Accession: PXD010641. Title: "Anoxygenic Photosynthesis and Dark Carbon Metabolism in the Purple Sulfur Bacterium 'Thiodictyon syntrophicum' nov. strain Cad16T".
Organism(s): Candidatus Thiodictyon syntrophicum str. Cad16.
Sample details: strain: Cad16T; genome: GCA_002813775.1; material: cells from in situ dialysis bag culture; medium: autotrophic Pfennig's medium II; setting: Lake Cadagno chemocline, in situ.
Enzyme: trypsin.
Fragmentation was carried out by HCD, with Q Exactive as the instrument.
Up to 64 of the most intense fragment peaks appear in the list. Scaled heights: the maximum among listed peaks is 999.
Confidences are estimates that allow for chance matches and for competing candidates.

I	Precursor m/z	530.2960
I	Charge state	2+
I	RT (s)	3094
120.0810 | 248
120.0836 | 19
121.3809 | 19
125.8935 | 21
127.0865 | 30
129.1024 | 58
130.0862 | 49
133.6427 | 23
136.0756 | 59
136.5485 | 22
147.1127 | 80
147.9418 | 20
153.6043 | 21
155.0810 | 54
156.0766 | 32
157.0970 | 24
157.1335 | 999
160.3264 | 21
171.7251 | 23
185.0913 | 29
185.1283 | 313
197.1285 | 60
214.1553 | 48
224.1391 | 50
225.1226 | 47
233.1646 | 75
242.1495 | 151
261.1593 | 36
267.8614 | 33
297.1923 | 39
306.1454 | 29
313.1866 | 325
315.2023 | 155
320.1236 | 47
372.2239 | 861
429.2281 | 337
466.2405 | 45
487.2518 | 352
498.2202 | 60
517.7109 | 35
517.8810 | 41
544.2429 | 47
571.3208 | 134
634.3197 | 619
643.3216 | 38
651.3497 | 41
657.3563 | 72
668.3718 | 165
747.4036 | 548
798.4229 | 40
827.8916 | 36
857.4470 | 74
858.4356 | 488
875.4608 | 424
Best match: AIQLFDGPAK - 99%
Calculated monoisotopic mass: 1058.5760 Da; Share of listed intensity explained: 83%; Bonds covered: 7 of 9; Source protein: Ribulose bisphosphate carboxylase (cbbM, H9ZYN0); Protein positions: 134-143; Species: Candidatus Thiodictyon; Neutral mass: 1058.577 Da; Residues the ladder does not order: A1-I2, P8-A9
Ions assigned:
- y1, 147.1127
- y3, 315.2023
- y4, 372.2239
- y5, 487.2518
- y6, 634.3197
- y7, 747.4036
- y8, 875.4608
- b2, 185.1283
- b3, 313.1866
- y1-H2O, 129.1024
- y1-NH3, 130.0862
- y3-H2O, 297.1923
- y8-H2O, 857.4470
- y8-NH3, 858.4356
- y8-H2O++, 429.2281
- a2, 157.1335
- int GP-CO, 127.0865
- int GP, 155.0810
- int IQ-CO, 214.1553
- int LF-CO, 233.1646
- int IQ, 242.1495
- int LF, 261.1593
- int FDG, 320.1236
- immonium F, 120.0810